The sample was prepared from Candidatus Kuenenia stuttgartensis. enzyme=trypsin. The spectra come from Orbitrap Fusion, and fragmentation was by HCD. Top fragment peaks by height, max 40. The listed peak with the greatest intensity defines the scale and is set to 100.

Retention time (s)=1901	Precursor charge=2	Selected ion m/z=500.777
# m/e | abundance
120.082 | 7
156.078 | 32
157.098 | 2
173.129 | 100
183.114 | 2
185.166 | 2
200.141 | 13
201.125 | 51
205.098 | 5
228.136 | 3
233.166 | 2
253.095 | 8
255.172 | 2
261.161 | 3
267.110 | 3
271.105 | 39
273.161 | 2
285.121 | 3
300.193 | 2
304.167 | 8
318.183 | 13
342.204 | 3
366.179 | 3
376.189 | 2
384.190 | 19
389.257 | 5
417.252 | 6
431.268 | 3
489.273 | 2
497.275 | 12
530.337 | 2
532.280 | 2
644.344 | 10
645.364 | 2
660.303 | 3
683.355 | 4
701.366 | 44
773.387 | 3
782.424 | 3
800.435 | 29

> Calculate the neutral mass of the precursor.
Computed: 999.539 Da. Method: (m/z − 1.00728) × 2.

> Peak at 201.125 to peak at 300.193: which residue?
Taking the difference yields 99.068, in agreement with valine (V), residue mass 99.068.

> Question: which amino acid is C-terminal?
H = histidine.

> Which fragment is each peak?
156.078 is y1+ +H, 271.105 is y2+ +D, 384.190 is y3+ +I, 497.275 is y4+ +L, 644.344 is y5+ +F, 701.366 is y6+ +G, 800.435 is y7+ +V, 201.125 is b2+ +SL, 300.193 is b3+ +V, 253.095 is y2-H2O+, 366.179 is y3-H2O+, 683.355 is y6-H2O+, 782.424 is y7-H2O+, 183.114 is b2-H2O+, 173.129 is a2+, 157.098 is internal VG, 205.098 is internal GF, 233.166 is internal FL-CO, 261.161 is internal FL, 304.167 is internal VGF, 318.183 is internal GFL, 342.204 is internal LID, 417.252 is internal LVGF, 431.268 is internal GFLI, 489.273 is internal FLID, 120.082 is immonium F

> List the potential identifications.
{"SLVGFLIDH": 0.99}

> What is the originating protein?
Hypothetical (Tetraheme) protein (KSMBR1_1463, Q1PZE9, Kuenenia stuttgartiensis), residues 485 to 493; it is shared, with other genes numbering 1.

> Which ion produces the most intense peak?
You are looking at a2+ at m/z 173.129, which corresponds to the first 2 residues (SL), charge 1+, minus CO.